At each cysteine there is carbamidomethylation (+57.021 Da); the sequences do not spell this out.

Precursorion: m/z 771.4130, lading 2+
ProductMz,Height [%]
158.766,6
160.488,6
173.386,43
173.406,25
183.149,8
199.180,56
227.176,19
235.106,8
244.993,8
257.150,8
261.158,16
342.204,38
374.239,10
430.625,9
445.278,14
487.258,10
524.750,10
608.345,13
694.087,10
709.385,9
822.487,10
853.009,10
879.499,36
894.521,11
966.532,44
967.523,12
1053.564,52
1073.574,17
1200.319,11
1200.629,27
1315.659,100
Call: IIDFSSGLTYALGGK
How sure: near certain, 99%
Other contenders: none
Error: -1.5 ppm
Explained intensity: 68%
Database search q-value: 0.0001
Source protein: Cell division protein SepF (sepF, A0A0D8FWK0)
Residues: 120-134
Species: Ferrimicrobium acidiphilum
Measured neutral mass: 1540.811 Da
Assignments:
m/z 199.180: a2
m/z 227.176: b2
m/z 261.158: y3
m/z 342.204: b3
m/z 374.239: y4
m/z 445.278: y5
m/z 608.345: y6
m/z 709.385: y7
m/z 822.487: y8
m/z 879.499: y9
m/z 966.532: y10
m/z 1053.564: y11
m/z 1200.629: y12
m/z 1315.659: y13

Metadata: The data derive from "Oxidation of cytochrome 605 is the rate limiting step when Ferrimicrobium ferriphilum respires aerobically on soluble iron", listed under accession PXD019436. Derived from Ferrimicrobium acidiphilum DSM 19497. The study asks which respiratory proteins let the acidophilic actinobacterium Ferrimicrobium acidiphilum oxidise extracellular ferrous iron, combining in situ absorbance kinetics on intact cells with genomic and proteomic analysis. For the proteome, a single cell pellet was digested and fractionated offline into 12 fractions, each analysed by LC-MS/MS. Recorded for this sample: run type: fraction series; strain: DSM 19497; material: cells; fraction: basic reverse phase fraction 06. The protein sample was treated with trypsin for digestion. The fragmentation method was HCD, and the measurements were made on Orbitrap Fusion.